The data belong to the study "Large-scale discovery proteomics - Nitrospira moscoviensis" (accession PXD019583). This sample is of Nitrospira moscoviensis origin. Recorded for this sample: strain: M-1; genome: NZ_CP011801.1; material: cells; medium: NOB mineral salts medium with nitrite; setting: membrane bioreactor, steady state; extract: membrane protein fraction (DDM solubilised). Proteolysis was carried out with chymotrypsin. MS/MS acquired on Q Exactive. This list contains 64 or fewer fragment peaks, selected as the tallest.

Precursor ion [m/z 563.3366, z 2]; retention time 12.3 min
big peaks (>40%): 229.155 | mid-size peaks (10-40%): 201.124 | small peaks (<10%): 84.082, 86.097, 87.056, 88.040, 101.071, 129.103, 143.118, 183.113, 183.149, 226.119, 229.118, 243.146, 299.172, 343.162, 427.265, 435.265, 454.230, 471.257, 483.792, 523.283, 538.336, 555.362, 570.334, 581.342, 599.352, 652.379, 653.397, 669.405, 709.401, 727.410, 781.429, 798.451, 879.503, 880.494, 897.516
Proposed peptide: DLNKKQAVPL - almost certain, 99%
Formula: C50H88N14O15
Monoisotopic mass: 1124.6554 Da
Precursor mass error: +2.9 ppm
Matched intensity: 82%
Bonds covered: 7 of 9
Precursor neutral mass: 1124.659 Da
Fragment ions: 84.08 imm(K-NH3), 86.10 imm(L/I), 87.06 imm(N), 88.04 a1, 101.07 imm(Q), 201.12 a2, 229.12 b2, 229.16 y2, 243.15 internal NK, 299.17 internal QAV, 343.16 b3, 427.27 internal KQAV, 454.23 b4-NH3, 471.26 b4, 581.34 b5-H2O, 599.35 b5, 709.40 b6-H2O, 727.41 b6, 798.45 b7, 879.50 b8-H2O, 880.49 b8-NH3, 897.52 b8